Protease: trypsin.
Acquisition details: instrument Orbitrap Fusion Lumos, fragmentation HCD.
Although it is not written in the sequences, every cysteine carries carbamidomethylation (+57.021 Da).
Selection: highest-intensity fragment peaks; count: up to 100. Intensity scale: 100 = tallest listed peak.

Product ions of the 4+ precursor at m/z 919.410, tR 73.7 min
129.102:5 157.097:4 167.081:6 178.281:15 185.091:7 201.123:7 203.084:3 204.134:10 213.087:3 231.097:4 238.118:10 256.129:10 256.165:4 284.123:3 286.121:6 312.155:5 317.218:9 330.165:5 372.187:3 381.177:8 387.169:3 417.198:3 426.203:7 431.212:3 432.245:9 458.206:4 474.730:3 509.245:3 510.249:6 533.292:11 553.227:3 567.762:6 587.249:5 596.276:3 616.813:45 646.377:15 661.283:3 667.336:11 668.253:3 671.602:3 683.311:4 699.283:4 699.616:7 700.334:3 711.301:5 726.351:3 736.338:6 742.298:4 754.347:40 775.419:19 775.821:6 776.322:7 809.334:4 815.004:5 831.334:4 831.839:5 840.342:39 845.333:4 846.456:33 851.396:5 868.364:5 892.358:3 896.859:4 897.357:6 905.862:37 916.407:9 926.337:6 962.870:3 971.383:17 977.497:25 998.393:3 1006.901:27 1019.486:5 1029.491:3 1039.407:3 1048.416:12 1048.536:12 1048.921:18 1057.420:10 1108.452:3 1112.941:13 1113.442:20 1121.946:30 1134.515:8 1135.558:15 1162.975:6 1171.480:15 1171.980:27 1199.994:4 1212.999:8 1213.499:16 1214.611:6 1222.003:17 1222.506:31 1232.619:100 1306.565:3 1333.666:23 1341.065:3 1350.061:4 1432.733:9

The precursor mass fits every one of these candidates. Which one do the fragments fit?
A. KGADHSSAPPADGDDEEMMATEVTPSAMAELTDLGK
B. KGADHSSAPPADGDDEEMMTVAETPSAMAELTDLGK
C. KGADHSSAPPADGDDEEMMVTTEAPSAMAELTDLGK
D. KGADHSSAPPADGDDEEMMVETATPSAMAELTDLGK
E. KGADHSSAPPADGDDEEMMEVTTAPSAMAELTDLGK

Which one? A, KGADHSSAPPADGDDEEMMATEVTPSAMAELTDLGK. Matching the b and y ions to the spectrum gives 40 for A, 35 for B, 33 for C, 35 for D and 32 for E.

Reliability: 99%
Matched peaks:
ion	m/z
y12	1232.619
y12(2+)	616.813
b8	754.347
b17(2+)	840.342
b18(2+)	905.862
y8	846.456
b24(2+) M+1	1222.506
b22(2+)	1121.946
b23(2+) M+1	1171.980
b20(2+)	1006.901
y9	977.497
y13	1333.666
b22-17(2+)	1113.442
y7	775.419
b21-17(2+)	1048.921
b24(2+)	1222.003
b19(2+)	971.383
b24-17(2+)	1213.499
y11	1135.558
y6	646.377
b23(2+)	1171.480
b22-18(2+)	1112.941
b21-18(2+)	1048.416
y10	1048.536
y5	533.292
y13(2+)	667.336
y2	204.134
int. SAP	256.129
b21(2+)	1057.420
int. SAP-18	238.118
y4	432.245
y3	317.218
y14	1432.733
b24-18(2+)	1212.999
int. PPAD	381.177
b12	1134.515
b9(2+)	426.203
b16(2+) M+1	776.322
int. PS	185.091
int. VT	201.123
y12-18	1214.611
b12(2+)	567.762
b18-18(2+) M+1	897.357
b11(2+)	510.249
b23-17(2+)	1162.975
b8-18	736.338
b16(2+)	775.821
int. PS-18	167.081
b11	1019.486
int. TEV	330.165
b15(2+)	711.301
y1-18	129.102
b17-18(2+) M+1	831.839
b24(3+)	815.004
int. TEV-18	312.155
b9	851.396
int. PSAMAE	587.249
int. PSAMA	458.206
b7	683.311
int. TE	231.097
b18-18(2+)	896.859
int. PS-28	157.097
b17-18(2+)	831.334
b20(3+)	671.602
b5	509.245
int. TEVT	431.212
b20-17(2+)	998.393
b4	372.187
b19-17(2+)	962.870
b14	1306.565
b9-18(2+)	417.198
int. PAD	284.123
b6	596.276
a8	726.351
int. MA	203.084
int. PSAM	387.169
int. PPADGD	553.227
b10(2+)	474.730
int. TE-18	213.087